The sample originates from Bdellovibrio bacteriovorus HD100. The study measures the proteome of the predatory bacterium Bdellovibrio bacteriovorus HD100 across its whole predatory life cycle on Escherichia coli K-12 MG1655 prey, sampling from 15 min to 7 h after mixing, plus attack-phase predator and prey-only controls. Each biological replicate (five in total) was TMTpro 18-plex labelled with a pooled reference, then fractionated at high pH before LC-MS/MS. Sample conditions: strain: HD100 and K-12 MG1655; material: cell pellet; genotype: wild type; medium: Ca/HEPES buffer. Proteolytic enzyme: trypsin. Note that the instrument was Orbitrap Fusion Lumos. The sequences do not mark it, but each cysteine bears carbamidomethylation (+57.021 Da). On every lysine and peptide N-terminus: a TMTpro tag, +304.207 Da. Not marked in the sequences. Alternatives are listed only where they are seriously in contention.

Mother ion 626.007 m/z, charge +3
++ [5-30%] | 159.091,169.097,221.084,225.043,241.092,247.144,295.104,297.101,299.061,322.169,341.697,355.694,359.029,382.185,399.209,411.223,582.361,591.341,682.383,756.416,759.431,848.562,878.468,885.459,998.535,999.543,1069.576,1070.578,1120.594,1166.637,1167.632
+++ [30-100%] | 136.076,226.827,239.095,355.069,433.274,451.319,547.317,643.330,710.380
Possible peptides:
1. QNYPALEIPFHSR 99%
Modifications: only the fixed ones; Formula: C80[13C]7H131N21[15N]2O23; Monoisotopic mass: 1874.9964 Da; Share of listed intensity explained: 60%; Bond coverage: 9 of 12; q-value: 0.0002; Neutral mass: 1874.999 Da
Labelled peaks: y3 at 399.209 | y5 at 643.330 | y5++ at 322.169 | y6 at 756.416 | y7 at 885.459 | y8 at 998.535 | y9 at 1069.576 | y10 at 1166.637 | b1 at 433.274 | b2 at 547.317 | b3 at 710.380 | b5 at 878.468 | b7 at 1120.594 | y3-NH3 at 382.185 | a3 at 682.383 | PA internal at 169.097 | PALE internal at 411.223 | imm(Y) at 136.076 | y8 13C at 999.543 | y9 13C at 1070.578 | y10 13C at 1167.632